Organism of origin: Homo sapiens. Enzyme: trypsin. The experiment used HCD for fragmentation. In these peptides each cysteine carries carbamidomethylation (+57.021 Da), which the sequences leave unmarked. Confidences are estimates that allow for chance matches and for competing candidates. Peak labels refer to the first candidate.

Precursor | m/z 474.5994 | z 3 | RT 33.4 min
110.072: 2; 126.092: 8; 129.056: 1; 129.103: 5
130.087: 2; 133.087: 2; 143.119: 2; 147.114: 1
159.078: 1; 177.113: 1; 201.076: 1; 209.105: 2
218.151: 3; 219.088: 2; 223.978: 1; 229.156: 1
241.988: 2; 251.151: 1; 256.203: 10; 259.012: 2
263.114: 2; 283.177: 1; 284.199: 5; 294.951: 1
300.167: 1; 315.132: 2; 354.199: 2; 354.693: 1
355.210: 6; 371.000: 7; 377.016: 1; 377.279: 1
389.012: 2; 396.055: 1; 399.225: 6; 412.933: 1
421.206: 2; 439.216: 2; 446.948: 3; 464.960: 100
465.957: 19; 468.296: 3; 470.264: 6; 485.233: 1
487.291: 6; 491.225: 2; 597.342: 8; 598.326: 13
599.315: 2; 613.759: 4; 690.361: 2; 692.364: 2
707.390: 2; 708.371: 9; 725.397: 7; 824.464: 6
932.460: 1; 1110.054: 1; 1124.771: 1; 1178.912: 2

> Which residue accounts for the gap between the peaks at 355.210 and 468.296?
gap=113.086; residue=leucine or isoleucine (L/I); residue mass=113.084

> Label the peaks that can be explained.
- immonium H, 110.072
- y1-H2O, 129.103
- y1-NH3, 130.087
- a1, 143.119
- y1, 147.114
- y2, 218.151
- a2, 256.203
- b2, 284.199
- internal DAQ, 315.132
- y6-H2O²⁺, 354.199
- y6-NH3²⁺, 354.693
- y3, 355.210
- b3, 399.225
- y4, 468.296
- b4, 470.264
- y5, 597.342
- b5, 598.326
- y6-H2O, 707.390
- y6-NH3, 708.371
- y6, 725.397
- y7, 824.464

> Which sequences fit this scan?
[+42.0106]-KLDAQVQELHAK
Confidence: almost certain, 98%

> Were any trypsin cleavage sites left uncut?
Yes, 1: after K1.